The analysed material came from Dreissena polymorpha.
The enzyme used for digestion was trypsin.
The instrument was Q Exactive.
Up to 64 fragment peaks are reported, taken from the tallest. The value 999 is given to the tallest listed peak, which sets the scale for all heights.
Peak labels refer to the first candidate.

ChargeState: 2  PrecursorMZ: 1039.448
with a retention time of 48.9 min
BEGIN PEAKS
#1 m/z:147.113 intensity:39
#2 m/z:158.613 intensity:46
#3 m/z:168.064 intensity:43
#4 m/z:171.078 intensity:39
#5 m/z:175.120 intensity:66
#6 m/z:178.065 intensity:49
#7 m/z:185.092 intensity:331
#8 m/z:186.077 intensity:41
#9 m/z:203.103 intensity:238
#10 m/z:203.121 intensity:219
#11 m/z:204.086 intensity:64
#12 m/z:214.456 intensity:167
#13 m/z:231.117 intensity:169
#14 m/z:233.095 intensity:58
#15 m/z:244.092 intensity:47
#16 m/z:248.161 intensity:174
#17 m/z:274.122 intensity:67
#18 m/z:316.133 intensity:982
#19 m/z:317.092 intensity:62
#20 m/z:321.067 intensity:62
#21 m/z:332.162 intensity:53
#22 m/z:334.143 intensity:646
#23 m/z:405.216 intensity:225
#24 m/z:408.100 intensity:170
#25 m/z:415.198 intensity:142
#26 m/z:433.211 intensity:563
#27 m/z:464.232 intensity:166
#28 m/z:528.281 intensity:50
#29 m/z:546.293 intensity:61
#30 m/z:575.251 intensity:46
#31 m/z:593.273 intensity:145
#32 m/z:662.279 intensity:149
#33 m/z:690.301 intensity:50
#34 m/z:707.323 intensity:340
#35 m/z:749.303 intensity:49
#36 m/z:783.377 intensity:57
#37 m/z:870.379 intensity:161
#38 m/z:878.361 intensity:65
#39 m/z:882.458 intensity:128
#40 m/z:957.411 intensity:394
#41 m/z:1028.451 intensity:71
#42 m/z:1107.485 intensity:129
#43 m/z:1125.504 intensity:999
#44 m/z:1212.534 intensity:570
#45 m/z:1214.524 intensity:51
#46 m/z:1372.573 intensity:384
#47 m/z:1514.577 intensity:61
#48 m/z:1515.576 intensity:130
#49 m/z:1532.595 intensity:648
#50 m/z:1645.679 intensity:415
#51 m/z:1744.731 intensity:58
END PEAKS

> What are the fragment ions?
147.113 is y1 +K, 248.161 is y2 +T, 464.232 is y4 +SE, 593.273 is y5 +E, 707.323 is y6 +N, 870.379 is y7 +Y, 957.411 is y8 +S, 1028.451 is y9 +A, 1125.504 is y10 +P, 1212.534 is y11 +S, 1372.573 is y12 +C(+57.02), 1532.595 is y13 +C(+57.02), 1645.679 is y14 +I, 1744.731 is y15 +V, 203.103 is b2 +TT, 334.143 is b3 +M, 433.211 is b4 +V, 546.293 is b5 +I, 690.301 is y6-17, 1107.485 is y10-18, 1514.577 is y13-18, 1515.576 is y13-17, 185.092 is b2-18, 316.133 is b3-18, 415.198 is b4-18, 528.281 is b5-18, 405.216 is a4, 203.121 is internal MV-28, 231.117 is internal MV, 233.095 is internal TM, 244.092 is internal NE, 274.122 is internal IC(+57.02), 321.067 is internal C(+57.02)C(+57.02), 332.162 is internal TMV, 408.100 is internal C(+57.02)C(+57.02)S, 662.279 is internal PASYNE

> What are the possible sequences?
TTMVIC(+57.02)C(+57.02)SPASYNESETK
Confidence: near certain

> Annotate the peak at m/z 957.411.
m/z 957.411 is identified as y8, representing the last 8 residues (SYNESETK), charge 1+.

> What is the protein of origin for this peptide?
Kinesin-like protein (DPMN_149554, A0A9D4FG70), residues 309 to 326.